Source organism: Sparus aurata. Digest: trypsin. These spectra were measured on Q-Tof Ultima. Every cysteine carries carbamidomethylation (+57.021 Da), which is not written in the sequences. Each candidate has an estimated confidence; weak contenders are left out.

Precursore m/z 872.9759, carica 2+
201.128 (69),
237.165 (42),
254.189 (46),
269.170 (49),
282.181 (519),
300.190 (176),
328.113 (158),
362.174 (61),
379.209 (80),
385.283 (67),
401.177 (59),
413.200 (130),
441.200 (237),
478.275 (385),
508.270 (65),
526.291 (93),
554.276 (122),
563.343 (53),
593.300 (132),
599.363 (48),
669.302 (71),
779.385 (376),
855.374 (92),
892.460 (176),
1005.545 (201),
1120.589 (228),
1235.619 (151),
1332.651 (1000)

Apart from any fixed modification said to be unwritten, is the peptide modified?
No, nothing to report.

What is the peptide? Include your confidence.
1. LSVLPDDLIWDVFGR [firm, 99%]

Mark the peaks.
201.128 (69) b2,
237.165 (42) ?,
254.189 (46) ?,
269.170 (49) ?,
282.181 (519) b3-H2O,
300.190 (176) b3,
328.113 (158) int. PDD,
362.174 (61) y3-NH3,
379.209 (80) y3,
385.283 (67) ?,
401.177 (59) int. WDV,
413.200 (130) ?,
441.200 (237) int. LPDD,
478.275 (385) y4,
508.270 (65) ?,
526.291 (93) ?,
554.276 (122) int. PDDLI,
563.343 (53) ?,
593.300 (132) y5,
599.363 (48) ?,
669.302 (71) ?,
779.385 (376) y6,
855.374 (92) ?,
892.460 (176) y7,
1005.545 (201) y8,
1120.589 (228) y9,
1235.619 (151) y10,
1332.651 (1000) y11

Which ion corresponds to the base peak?
m/z 1332.651 is identified as y11, representing the last 11 residues (PDDLIWDVFGR), charge 1+.

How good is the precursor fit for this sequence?
Theoretical m/z = 872.9671, thus error = +10.1 ppm.

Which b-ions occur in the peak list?
b2 and b3.

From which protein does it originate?
Lipase (LIPA, A0A671XFV7), residues 239 to 253 (shared; other genes: 1).